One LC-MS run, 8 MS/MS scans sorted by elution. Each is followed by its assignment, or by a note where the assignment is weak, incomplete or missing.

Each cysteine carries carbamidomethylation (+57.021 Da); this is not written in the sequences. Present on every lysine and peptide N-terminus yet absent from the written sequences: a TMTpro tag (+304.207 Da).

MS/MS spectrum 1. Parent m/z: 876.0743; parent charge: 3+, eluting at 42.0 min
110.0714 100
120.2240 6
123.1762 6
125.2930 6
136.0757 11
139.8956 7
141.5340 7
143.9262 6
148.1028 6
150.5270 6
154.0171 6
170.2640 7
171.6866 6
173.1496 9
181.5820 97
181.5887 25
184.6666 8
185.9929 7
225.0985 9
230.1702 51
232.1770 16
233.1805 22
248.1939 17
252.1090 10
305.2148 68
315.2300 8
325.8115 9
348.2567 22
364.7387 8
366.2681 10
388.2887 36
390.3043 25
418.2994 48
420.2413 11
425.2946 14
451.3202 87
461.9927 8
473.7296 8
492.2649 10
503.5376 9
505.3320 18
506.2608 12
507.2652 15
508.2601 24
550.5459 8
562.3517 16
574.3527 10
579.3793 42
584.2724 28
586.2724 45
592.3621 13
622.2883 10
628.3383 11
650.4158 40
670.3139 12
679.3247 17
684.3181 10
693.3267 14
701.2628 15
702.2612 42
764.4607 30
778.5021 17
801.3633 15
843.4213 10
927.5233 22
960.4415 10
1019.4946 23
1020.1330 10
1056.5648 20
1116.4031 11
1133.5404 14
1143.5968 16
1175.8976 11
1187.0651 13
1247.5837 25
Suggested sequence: ISSES[Phospho]NDNNHSEYNAQK selected as M+1 (likely) or ISS[Phospho]ESNDNNHSEYNAQK selected as M+1 (unlikely)
These differ only in where the modification sits.
Marked peaks for the leading candidate: [(110.0714, "Imm-H"), (136.0757, "Imm-Y"), (305.2148, "cleaved tag"), (390.3043, "a1"), (418.2994, "b1"), (451.3202, "y1"), (505.3320, "b2"), (562.3517, "y2-NH3"), (574.3527, "b3-H2O"), (579.3793, "y2"), (592.3621, "b3"), (650.4158, "y3"), (764.4607, "y4"), (927.5233, "y5"), (1019.4946, "b7-H3PO4"), (1056.5648, "y6"), (1133.5404, "b8-H3PO4"), (1143.5968, "y7"), (1247.5837, "b9-H3PO4")]

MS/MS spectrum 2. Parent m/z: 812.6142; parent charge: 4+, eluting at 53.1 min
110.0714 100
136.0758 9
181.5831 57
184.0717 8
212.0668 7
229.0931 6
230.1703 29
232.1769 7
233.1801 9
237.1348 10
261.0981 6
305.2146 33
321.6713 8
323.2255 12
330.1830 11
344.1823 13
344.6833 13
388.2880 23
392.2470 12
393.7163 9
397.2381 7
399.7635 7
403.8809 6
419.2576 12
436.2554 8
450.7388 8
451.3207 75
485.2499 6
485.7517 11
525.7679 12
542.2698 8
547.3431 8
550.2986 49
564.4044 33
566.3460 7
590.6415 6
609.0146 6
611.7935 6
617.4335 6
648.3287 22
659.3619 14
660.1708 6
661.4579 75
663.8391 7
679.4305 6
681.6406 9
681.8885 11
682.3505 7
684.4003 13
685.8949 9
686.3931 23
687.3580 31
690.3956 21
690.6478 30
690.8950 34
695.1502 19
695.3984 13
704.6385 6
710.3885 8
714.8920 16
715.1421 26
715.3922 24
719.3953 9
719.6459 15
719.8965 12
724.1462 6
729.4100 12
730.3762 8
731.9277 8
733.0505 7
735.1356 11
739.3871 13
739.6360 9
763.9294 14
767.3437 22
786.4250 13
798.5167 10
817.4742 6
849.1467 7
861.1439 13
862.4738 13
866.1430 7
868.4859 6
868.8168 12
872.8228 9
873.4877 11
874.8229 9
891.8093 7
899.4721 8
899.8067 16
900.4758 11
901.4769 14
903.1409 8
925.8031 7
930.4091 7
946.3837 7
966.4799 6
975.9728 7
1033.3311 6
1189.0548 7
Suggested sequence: MNHVNS[Phospho]NSS[Phospho]NNNNDDNNVHPLK selected as M+1 (possible) or MNHVNS[Phospho]NS[Phospho]SNNNNDDNNVHPLK selected as M+1 (possible)
These differ only in where the modification sits.
Marked peaks for the leading candidate: [(110.0714, "Imm-H"), (305.2146, "cleaved tag"), (344.1823, "b3 2+"), (344.6833, "b3 2+ M+1"), (393.7163, "b4 2+"), (399.7635, "y4 2+"), (436.2554, "b1"), (450.7388, "b5 2+"), (451.3207, "y1"), (485.2499, "b6-H3PO4 2+"), (485.7517, "b6-H3PO4 2+ M+1"), (542.2698, "b7-H3PO4 2+"), (550.2986, "b2"), (564.4044, "y2"), (659.3619, "a3"), (661.4579, "y3"), (687.3580, "b3"), (786.4250, "b4"), (798.5167, "y4"), (900.4758, "b5"), (901.4769, "b5 M+1")]

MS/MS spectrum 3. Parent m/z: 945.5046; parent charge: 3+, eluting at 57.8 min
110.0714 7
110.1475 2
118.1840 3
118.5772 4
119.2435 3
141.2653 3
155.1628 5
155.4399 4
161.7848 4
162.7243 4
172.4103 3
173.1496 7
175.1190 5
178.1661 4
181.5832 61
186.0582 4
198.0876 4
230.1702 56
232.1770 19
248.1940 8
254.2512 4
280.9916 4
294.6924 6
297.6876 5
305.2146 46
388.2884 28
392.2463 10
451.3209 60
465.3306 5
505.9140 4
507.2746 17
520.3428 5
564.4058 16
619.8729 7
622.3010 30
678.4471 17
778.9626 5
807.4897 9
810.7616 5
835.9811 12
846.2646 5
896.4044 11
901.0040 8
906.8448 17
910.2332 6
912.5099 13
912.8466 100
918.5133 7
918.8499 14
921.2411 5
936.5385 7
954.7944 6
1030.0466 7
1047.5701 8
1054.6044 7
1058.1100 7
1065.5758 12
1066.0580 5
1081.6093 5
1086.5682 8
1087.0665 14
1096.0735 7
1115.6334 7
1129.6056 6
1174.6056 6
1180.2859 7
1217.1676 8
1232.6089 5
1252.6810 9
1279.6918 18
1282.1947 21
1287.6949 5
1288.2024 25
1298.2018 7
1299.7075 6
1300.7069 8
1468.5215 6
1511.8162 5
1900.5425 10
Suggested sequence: SDDKKS[Phospho]DEEENIK selected as M+1 (confident)
Marked peaks: [(305.2146, "cleaved tag"), (392.2463, "b1"), (451.3209, "y1"), (507.2746, "b2"), (564.4058, "y2"), (622.3010, "b3"), (678.4471, "y3"), (807.4897, "y4"), (835.9811, "b7-H3PO4 2+"), (912.5099, "precursor-H3PO4 3+"), (912.8466, "precursor-H3PO4 3+ M+1"), (936.5385, "y5"), (1047.5701, "y6-H2O"), (1054.6044, "b4"), (1065.5758, "y6"), (1086.5682, "b11-H3PO4 2+"), (1087.0665, "b11-H3PO4 2+ M+1")]

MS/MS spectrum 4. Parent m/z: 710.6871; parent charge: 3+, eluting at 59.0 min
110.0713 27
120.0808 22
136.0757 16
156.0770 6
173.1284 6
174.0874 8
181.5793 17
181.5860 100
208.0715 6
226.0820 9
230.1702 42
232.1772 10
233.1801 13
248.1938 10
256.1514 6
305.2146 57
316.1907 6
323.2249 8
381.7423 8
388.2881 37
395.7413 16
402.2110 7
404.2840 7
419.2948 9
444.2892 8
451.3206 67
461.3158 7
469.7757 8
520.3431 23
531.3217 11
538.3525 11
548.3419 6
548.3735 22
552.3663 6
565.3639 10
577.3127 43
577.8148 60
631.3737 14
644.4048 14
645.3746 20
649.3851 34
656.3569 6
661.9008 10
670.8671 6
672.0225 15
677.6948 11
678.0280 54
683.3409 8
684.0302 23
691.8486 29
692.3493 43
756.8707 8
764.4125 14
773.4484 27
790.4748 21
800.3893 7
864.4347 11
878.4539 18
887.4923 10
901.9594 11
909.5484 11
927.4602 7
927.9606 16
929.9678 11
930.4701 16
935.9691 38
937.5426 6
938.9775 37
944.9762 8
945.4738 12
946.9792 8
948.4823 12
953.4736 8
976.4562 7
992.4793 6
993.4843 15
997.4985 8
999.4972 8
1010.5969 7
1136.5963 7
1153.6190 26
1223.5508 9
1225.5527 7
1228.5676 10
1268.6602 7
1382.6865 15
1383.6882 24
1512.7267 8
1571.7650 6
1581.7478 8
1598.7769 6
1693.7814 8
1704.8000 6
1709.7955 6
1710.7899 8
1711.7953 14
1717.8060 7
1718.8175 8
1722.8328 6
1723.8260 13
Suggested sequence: RSIEFTDNDES[Phospho]K selected as M+1 (confident)
Marked peaks: [(120.0808, "Imm-F"), (305.2146, "cleaved tag"), (395.7413, "b4 2+"), (451.3206, "y1"), (461.3158, "b1"), (531.3217, "b2-NH3"), (577.3127, "b7 2+"), (577.8148, "b7 2+ M+1"), (644.4048, "b3-NH3"), (649.3851, "y3-H3PO4"), (677.6948, "precursor-H3PO4 3+"), (678.0280, "precursor-H3PO4 3+ M+1"), (683.3409, "b9-NH3 2+"), (691.8486, "b9 2+"), (692.3493, "b9 2+ M+1"), (764.4125, "y4-H3PO4"), (773.4484, "b4-NH3"), (790.4748, "b4"), (878.4539, "y5-H3PO4"), (909.5484, "a5"), (937.5426, "b5"), (993.4843, "y6-H3PO4"), (1136.5963, "b7-NH3"), (1153.6190, "b7"), (1382.6865, "b9"), (1383.6882, "b9 M+1")]

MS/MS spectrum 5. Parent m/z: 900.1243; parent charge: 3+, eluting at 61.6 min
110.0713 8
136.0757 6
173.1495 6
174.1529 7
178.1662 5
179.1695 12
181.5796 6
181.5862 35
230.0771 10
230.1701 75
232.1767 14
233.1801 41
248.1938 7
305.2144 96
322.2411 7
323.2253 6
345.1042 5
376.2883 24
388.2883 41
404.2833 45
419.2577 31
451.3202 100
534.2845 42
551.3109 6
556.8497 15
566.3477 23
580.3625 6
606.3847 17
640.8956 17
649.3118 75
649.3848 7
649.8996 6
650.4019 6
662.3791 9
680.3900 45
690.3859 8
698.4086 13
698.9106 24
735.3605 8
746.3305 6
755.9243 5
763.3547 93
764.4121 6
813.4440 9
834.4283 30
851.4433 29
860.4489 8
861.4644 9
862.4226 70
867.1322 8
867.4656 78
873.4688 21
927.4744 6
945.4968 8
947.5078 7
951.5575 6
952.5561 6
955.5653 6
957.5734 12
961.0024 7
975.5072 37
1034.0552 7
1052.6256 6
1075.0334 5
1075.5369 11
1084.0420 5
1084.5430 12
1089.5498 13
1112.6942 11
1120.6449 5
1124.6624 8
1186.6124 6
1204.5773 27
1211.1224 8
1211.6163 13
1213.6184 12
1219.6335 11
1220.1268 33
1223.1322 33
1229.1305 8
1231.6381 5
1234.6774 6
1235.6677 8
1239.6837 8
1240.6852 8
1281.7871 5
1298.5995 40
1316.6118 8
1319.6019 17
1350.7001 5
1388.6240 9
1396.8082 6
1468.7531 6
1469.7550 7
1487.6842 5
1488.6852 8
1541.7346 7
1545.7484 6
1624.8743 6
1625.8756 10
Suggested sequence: NDDNVINDDS[Phospho]VKNDK selected as M+1 (confident)
Marked peaks: [(305.2144, "cleaved tag"), (345.1042, "int(DDN)"), (419.2577, "b1"), (451.3202, "y1"), (534.2845, "b2"), (556.8497, "y4 2+"), (566.3477, "y2"), (606.3847, "y5 2+"), (640.8956, "y6-H3PO4 2+"), (649.3118, "b3"), (662.3791, "y3-H2O"), (680.3900, "y3"), (698.4086, "y7-H3PO4 2+"), (698.9106, "y7-H3PO4 2+ M+1"), (735.3605, "a4"), (746.3305, "b4-NH3"), (755.9243, "y8-H3PO4 2+"), (763.3547, "b4"), (834.4283, "a5"), (862.4226, "b5"), (867.1322, "precursor-H3PO4 3+"), (867.4656, "precursor-H3PO4 3+ M+1"), (947.5078, "a6"), (975.5072, "b6"), (1075.0334, "b14-H3PO4 2+"), (1075.5369, "b14-H3PO4 2+ M+1"), (1089.5498, "b7"), (1112.6942, "y4"), (1204.5773, "b8"), (1319.6019, "b9"), (1388.6240, "b10-H3PO4"), (1487.6842, "b11-H3PO4"), (1488.6852, "b11-H3PO4 M+1"), (1624.8743, "y9-H3PO4"), (1625.8756, "y9-H3PO4 M+1")]

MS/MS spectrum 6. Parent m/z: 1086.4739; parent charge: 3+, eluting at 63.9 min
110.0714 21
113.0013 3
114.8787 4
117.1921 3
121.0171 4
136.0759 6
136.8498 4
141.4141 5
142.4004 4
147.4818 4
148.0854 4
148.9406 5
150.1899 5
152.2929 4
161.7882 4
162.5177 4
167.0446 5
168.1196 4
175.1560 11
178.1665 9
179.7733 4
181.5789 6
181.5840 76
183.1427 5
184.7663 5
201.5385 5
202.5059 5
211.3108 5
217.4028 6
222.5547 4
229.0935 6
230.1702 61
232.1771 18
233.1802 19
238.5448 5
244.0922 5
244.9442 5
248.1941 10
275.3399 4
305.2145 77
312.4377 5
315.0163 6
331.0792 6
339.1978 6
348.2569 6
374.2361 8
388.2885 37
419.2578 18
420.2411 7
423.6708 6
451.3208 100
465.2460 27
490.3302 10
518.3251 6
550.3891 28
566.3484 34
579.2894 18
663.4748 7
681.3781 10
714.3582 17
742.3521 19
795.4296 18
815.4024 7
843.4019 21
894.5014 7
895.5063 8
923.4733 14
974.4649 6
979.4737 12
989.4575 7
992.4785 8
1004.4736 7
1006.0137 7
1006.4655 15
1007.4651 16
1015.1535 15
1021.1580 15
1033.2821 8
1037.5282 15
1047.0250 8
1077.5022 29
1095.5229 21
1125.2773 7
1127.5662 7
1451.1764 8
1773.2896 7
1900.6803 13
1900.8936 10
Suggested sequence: CNYTYAS[Phospho]S[Phospho]DSKDGDNQDDK selected as M+2 (possible) or CNYTYASS[Phospho]DS[Phospho]KDGDNQDDK selected as M+2 (unlikely) or CNYTYAS[Phospho]SDS[Phospho]KDGDNQDDK selected as M+2 (unlikely)
These differ only in where the modification sits.
Marked peaks for the leading candidate: [(136.0759, "Imm-Y"), (305.2145, "cleaved tag"), (451.3208, "y1"), (465.2460, "b1"), (566.3484, "y2"), (579.2894, "b2"), (681.3781, "y3"), (714.3582, "a3"), (742.3521, "b3"), (815.4024, "a4"), (843.4019, "b4"), (923.4733, "y5"), (1006.4655, "b5"), (1007.4651, "b5 M+1"), (1077.5022, "b6"), (1095.5229, "y7")]

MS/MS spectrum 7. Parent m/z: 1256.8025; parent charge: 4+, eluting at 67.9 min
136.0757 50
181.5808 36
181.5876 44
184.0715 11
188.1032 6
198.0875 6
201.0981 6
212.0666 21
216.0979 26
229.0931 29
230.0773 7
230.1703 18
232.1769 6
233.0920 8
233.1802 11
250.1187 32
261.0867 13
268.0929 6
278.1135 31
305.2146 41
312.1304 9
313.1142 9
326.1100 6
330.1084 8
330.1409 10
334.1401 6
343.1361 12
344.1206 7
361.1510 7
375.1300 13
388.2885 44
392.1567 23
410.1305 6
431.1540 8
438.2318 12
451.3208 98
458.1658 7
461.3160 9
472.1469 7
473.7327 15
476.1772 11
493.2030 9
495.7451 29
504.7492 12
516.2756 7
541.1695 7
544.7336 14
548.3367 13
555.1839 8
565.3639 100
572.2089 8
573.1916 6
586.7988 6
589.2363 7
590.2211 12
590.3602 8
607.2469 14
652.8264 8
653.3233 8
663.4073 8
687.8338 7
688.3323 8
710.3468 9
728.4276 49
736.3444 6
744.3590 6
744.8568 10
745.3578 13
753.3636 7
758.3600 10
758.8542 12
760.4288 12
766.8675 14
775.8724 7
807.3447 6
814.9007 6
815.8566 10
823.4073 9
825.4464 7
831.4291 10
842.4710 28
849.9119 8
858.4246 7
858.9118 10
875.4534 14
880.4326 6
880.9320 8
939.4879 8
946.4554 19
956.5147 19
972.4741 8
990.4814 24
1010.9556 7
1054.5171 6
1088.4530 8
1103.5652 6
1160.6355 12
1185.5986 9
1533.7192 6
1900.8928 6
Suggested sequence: RET[Phospho]SDDISNNNINYNNTNYNNTNYNNTNYNN[Deamidated]NNYNK (likely)
Marked peaks: [(136.0757, "Imm-Y"), (188.1032, "int(NT-CO)"), (198.0875, "int(NT-H2O)"), (201.0981, "int(NN-CO)"), (216.0979, "int(NT)"), (229.0931, "int(NN)"), (230.0773, "int(NN[Deamidated])"), (250.1187, "int(NY-CO)"), (278.1135, "int(NY)"), (305.2146, "cleaved tag"), (312.1304, "int(NNT-H2O)"), (330.1409, "int(NNT)"), (343.1361, "int(NNN)"), (344.1206, "int(NN[Deamidated]N)"), (392.1567, "int(NYN)"), (438.2318, "b5-H3PO4 2+"), (451.3208, "y1"), (458.1658, "int(NN[Deamidated]NN)"), (461.3160, "b1"), (493.2030, "int(YNNT)"), (495.7451, "b6-H3PO4 2+"), (544.7336, "b6 2+"), (548.3367, "y2-NH3"), (565.3639, "y2"), (590.3602, "b2"), (652.8264, "b9-H3PO4 2+"), (653.3233, "b9-H3PO4 2+ M+1"), (728.4276, "y3"), (753.3636, "b3-H2O"), (760.4288, "b4-H3PO4"), (766.8675, "b11-H3PO4 2+"), (807.3447, "b11-NH3 2+"), (815.8566, "b11 2+"), (823.4073, "b12-H3PO4 2+"), (825.4464, "y4-NH3"), (842.4710, "y4"), (875.4534, "b5-H3PO4"), (880.4326, "b13-H3PO4 2+"), (880.9320, "b13-H3PO4 2+ M+1"), (939.4879, "y5-NH3"), (956.5147, "y5"), (990.4814, "b6-H3PO4"), (1010.9556, "b14 2+"), (1054.5171, "y6-NH3"), (1088.4530, "b6"), (1103.5652, "b7-H3PO4")]

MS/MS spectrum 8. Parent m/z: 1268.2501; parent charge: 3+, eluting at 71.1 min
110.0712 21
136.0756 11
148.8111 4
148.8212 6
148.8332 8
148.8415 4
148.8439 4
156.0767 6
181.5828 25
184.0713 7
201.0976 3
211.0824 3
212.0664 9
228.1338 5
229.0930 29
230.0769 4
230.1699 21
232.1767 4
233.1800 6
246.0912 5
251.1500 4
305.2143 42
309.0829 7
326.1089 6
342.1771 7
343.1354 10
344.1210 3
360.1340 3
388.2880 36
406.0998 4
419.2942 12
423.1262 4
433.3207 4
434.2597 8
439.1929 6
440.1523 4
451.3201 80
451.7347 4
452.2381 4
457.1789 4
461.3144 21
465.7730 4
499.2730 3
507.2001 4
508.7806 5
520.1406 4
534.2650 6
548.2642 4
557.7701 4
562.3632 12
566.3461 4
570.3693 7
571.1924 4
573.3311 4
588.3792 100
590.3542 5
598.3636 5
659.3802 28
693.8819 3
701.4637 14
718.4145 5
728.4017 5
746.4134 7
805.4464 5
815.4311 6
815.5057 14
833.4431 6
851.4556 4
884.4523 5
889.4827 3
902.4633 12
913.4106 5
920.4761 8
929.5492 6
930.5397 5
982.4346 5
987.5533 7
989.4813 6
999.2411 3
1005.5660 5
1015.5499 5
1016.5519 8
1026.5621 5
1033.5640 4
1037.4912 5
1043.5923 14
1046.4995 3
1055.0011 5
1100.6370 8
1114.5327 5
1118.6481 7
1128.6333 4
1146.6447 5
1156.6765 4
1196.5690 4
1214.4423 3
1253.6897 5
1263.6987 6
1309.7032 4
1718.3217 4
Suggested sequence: RESSSS[Phospho]LLY[Phospho]NNNNNN[Deamidated]NMNNINNNIHK selected as M+1 (unlikely) or RESSSS[Phospho]LLY[Phospho]N[Deamidated]NNNNNNMNNINNNIHK selected as M+1 (unlikely) or RES[Phospho]SSSLLY[Phospho]NNNNNNNMNNINNNIHK selected as M+2 (unlikely) or RESSSS[Phospho]LLY[Phospho]NNNNNNNMNNINNNIHK selected as M+2 (unlikely)
Marked peaks for the leading candidate: [(110.0712, "Imm-H"), (136.0756, "Imm-Y"), (201.0976, "int(NN-CO)"), (228.1338, "int(NI)"), (229.0930, "int(NN)"), (230.0769, "int(NN[Deamidated])"), (246.0912, "int(NM)"), (251.1500, "int(IH)"), (305.2143, "cleaved tag"), (342.1771, "int(NNI)"), (343.1354, "int(NNN)"), (344.1210, "int(NNN[Deamidated])"), (360.1340, "int(NMN)"), (433.3207, "a1"), (451.3201, "y1"), (457.1789, "int(NNNN)"), (461.3144, "b1"), (562.3632, "a2"), (570.3693, "y2-H2O"), (573.3311, "b2-NH3"), (588.3792, "y2"), (590.3542, "b2"), (659.3802, "b3-H2O"), (701.4637, "y3"), (746.4134, "b4-H2O"), (815.4311, "y11 2+"), (815.5057, "y4"), (833.4431, "b5-H2O"), (851.4556, "b5"), (920.4761, "b6-H3PO4"), (929.5492, "y5"), (1026.5621, "y6-NH3"), (1033.5640, "b7-H3PO4"), (1043.5923, "y6"), (1146.6447, "b8-H3PO4"), (1156.6765, "y7"), (1253.6897, "y8-NH3")]

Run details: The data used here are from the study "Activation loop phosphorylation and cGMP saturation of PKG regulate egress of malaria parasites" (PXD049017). This sample is of Plasmodium falciparum 3D7 origin. Conditions of this sample: strain: 3D7; material: schizonts; treatment: compound 2 for 2 h then washout for 15 min; extract: phosphopeptides (SMOAC TiO2 and Fe-NTA), high pH reversed-phase fraction; tmt mix: PKG-GFP control, pkg T695A and pkg T695E lines (rapamycin treated), 3 biological x 2 technical replicates; fraction: 4. Protease used: trypsin. Fragment spectra were generated by HCD and measured on Orbitrap Eclipse.